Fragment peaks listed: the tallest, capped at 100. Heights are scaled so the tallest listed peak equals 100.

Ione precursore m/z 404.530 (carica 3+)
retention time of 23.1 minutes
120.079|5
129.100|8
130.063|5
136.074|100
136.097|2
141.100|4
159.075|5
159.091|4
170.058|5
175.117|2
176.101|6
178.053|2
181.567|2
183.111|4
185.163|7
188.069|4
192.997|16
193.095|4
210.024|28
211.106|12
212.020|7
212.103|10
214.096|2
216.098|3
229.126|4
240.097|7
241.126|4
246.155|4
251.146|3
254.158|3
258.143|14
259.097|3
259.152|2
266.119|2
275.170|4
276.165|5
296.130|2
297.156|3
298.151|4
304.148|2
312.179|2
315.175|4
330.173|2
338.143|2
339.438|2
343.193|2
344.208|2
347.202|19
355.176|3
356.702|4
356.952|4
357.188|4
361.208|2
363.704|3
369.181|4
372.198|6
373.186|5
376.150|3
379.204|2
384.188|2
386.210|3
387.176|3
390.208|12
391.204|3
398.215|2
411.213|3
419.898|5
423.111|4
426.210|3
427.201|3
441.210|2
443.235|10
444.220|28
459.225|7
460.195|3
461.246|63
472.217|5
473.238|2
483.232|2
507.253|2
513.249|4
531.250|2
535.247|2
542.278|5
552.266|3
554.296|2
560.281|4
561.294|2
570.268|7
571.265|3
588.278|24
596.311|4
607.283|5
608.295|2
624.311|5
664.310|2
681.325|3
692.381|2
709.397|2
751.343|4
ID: KWESGYNTRA (confident, 99%)
Molecular formula: C53H78N16O17 | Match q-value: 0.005 | Protein match: Lysozyme C (LYZ, P61626) | Organism: Homo sapiens
Peak annotations: 246.155 -> y2, 347.202 -> y3, 461.246 -> y4, 624.311 -> y5, 681.325 -> y6, 444.220 -> b3, 531.250 -> b4, 588.278 -> b5, 751.343 -> b6, 229.126 -> y2-NH3, 330.173 -> y3-NH3, 443.235 -> y4-H2O, 607.283 -> y5-NH3, 304.148 -> y5-NH3++, 664.310 -> y6-NH3, 298.151 -> b2-NH3, 426.210 -> b3-H2O, 427.201 -> b3-NH3, 513.249 -> b4-H2O, 570.268 -> b5-H2O, 560.281 -> a5, 216.098 -> internal NT, 372.198 -> internal NTR, 136.074 -> Y immonium, 159.091 -> W immonium

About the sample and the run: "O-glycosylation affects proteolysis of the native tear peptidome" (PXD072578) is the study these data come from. The sample is from Homo sapiens. Sample conditions: material: tear fluid; extract: endogenous peptides (10 kDa filtrate). Peptides analyzed as is, no protease digest. Instrument used: Orbitrap Eclipse. Fragmentation used: HCD.